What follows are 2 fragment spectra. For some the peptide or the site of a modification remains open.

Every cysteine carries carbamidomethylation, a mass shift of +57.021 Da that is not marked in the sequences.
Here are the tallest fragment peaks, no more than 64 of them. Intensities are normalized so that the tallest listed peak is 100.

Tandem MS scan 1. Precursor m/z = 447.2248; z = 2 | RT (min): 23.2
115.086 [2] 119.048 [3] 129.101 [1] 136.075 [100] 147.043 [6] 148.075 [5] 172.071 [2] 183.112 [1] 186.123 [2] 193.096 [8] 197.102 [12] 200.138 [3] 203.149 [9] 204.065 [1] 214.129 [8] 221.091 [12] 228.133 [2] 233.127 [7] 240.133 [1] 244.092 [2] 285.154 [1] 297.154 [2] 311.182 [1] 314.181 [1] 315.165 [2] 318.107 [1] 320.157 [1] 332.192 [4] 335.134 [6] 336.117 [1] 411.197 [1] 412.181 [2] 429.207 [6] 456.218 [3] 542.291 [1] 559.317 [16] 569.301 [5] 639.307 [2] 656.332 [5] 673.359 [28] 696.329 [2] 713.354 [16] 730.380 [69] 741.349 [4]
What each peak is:
| m/z | ion |
|---|---|
| 203.149 | y1 +R(me2) |
| 332.192 | y2 +E |
| 559.317 | y4 +IN |
| 673.359 | y5 +N |
| 730.380 | y6 +G |
| 221.091 | b2 +YG |
| 335.134 | b3 +N |
| 186.123 | y1-NH3 |
| 314.181 | y2-H2O |
| 315.165 | y2-NH3 |
| 429.207 | y3-NH3 |
| 542.291 | y4-NH3 |
| 656.332 | y5-NH3 |
| 713.354 | y6-NH3 |
| 318.107 | b3-NH3 |
| 193.096 | a2 |
| 172.071 | internal GN |
| 200.138 | internal NI-CO |
| 228.133 | internal NI |
| 244.092 | internal NE |
| 285.154 | internal GNI |
| 136.075 | immonium Y |
Plausible peptides:
- YGNINER(me2), 0.90
Mods: dimethylation on R7
Bond coverage: 5 of 6
Taxon: Flavobacterium johnsoniae
Order not fixed by the main ion series: I4-N5

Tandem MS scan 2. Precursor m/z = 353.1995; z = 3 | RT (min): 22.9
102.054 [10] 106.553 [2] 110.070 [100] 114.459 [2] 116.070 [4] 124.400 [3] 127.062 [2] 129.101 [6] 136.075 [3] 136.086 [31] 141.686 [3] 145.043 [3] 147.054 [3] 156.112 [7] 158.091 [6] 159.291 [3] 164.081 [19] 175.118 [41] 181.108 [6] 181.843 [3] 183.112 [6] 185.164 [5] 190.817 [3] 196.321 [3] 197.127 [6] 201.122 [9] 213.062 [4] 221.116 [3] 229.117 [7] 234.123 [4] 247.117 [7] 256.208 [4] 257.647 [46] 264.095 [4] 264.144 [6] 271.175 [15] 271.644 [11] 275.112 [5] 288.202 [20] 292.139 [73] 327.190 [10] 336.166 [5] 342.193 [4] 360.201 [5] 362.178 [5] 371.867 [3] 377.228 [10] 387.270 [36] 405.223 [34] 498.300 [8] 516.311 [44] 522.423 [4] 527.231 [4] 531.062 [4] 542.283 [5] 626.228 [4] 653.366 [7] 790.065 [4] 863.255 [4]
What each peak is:
| m/z | ion |
|---|---|
| 175.118 | y1 +R |
| 288.202 | y2 +I |
| 387.270 | y3 +V |
| 516.311 | y4 +E |
| 653.366 | y5 +H |
| 327.190 | y5²⁺ |
| 164.081 | b1 +(+26)-H |
| 292.139 | b2 +Q |
| 405.223 | b3 +L |
| 542.283 | b4 +H |
| 271.644 | b4²⁺ |
| 336.166 | b5²⁺ +E |
| 158.091 | y1-NH3 |
| 271.175 | y2-NH3 |
| 498.300 | y4-H2O |
| 275.112 | b2-NH3 |
| 136.086 | a1 |
| 264.144 | a2 |
| 377.228 | a3 |
| 201.122 | internal EV-CO |
| 229.117 | internal EV |
| 102.054 | immonium E |
| 110.070 | immonium H |
Plausible peptides:
- (+26)-HQLHEVIR, 0.80

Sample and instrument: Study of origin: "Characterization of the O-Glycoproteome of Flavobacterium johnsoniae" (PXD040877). Taxonomy: Flavobacterium johnsoniae UW101. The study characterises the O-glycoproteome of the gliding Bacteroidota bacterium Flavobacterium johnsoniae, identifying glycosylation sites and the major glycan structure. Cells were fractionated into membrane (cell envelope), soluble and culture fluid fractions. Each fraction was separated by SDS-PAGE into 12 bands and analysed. Sample conditions: strain: UW101; material: soluble fraction; extract: SDS-PAGE gel bands, trypsin digest. Cleavage enzyme: trypsin. Mass spectrometer used: Orbitrap Fusion Lumos.